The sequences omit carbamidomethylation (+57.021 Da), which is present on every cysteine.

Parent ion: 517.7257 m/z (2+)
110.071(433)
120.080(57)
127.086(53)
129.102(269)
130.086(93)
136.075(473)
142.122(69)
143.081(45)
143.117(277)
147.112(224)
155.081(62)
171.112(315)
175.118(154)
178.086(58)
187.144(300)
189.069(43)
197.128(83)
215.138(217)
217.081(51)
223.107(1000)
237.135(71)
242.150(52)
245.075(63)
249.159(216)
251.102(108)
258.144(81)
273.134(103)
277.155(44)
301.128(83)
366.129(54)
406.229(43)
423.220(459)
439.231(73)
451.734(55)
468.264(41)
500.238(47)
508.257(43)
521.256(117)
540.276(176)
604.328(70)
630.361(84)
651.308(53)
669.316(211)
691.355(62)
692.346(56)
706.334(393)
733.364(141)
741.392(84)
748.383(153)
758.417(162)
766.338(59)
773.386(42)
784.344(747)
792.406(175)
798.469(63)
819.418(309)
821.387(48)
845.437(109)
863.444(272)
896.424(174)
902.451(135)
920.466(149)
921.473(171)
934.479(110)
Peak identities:
175.118  y1 +R
439.231  y3 +YT
540.276  y4 +T
669.316  y5 +E
784.344  y6 +D
251.102  b2 +SY
366.129  b3 +D
651.308  y5-H2O
766.338  y6-H2O
223.107  a2
136.075  imm(Y)
Likeliest peptide: SYDETYTR, 99%
Calculated mass: 1033.4353 Da
Precursor mass error: +1.5 ppm
Explained intensity: 30%
Backbone bonds with an ion: 5 of 7
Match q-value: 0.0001
Looks chimeric with: MGPGSSELQK [z=2] - y1 147.112, b2 189.069, y5 604.328, y6 691.355, y7 748.383, y8 845.437, y9 902.451

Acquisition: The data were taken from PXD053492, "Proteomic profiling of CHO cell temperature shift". Taxonomy: Cricetulus griseus. Recorded for this sample: strain: CHO-K1 (monoclonal antibody producing); material: cells; medium: SFM-II; treatment: temperature shift to 31 °C. Proteolysis: trypsin. Recorded with HCD fragmentation (instrument: Orbitrap Eclipse).